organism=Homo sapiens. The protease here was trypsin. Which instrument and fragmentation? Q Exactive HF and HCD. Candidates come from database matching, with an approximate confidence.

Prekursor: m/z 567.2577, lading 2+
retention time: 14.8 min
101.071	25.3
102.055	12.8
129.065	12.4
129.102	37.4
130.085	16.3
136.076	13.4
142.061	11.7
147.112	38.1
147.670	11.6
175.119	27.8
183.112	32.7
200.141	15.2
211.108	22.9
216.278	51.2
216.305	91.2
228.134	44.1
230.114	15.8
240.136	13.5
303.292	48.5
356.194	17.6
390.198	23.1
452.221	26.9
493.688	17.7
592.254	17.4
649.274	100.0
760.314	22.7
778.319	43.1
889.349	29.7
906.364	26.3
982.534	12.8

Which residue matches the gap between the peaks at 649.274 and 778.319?
Subtraction gives 129.045, which matches the residue mass of glutamate (E) (129.043).

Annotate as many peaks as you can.
147.11 [y1+ +K]; 390.20 [y3+ +NE]; 592.25 [y5+ +SD]; 649.27 [y6+ +G]; 778.32 [y7+ +E]; 906.36 [y8+ +Q]; 228.13 [b2+ +LN]; 356.19 [b3+ +Q]; 129.10 [y1-H2O+]; 130.09 [y1-NH3+]; 760.31 [y7-H2O+]; 889.35 [y8-NH3+]; 211.11 [b2-NH3+]; 200.14 [a2+]; 101.07 [imm. Q]; 102.06 [imm. E]

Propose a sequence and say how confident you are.
LNQEGSDNEK
Reliability: 0.99

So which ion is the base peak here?
Peak at m/z 649.274, assigned y6+: the last 6 residues (GSDNEK), charge 1+.

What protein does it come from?
Protein Hook homolog 3 (HOOK3, Q86VS8), residues 479 to 488.